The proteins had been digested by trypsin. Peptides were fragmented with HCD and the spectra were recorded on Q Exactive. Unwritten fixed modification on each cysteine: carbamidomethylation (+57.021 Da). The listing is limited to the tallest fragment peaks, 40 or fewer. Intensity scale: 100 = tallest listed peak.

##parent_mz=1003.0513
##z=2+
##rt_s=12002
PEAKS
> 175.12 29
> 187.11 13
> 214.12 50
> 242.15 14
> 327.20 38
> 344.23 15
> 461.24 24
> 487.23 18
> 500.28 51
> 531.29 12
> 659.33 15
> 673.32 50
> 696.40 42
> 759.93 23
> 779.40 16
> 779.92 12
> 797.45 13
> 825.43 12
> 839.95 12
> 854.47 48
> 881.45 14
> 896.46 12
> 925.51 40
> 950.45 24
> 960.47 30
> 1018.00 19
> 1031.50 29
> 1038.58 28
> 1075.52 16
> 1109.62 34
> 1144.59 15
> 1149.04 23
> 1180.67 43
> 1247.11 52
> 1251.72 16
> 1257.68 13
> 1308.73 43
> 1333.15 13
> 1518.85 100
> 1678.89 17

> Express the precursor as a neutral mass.
2004.088 Da, found by subtracting 1.00728 from the m/z and multiplying the difference by 2.

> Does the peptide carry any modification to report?
No, none to report.

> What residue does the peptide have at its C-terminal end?
R, arginine.

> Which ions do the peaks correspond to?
[(1518.85, "y16"), (500.28, "y4"), (214.12, "b2"), (854.47, "y8"), (1308.73, "y14"), (1180.67, "y12"), (696.40, "y6"), (925.51, "y9"), (327.20, "b3"), (1109.62, "y11"), (175.12, "y1"), (1038.58, "y10"), (759.93, "y16^2+"), (487.23, "b4"), (1678.89, "y17"), (242.15, "int(LGA)"), (797.45, "y7"), (839.95, "y17^2+"), (896.46, "b9"), (825.43, "b8")]

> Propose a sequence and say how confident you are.
VNICPLGAAALAGTPVPIDR
P(correct): 0.99

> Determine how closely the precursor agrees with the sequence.
From the calculated m/z, 1003.0486, an error of +2.7 ppm follows.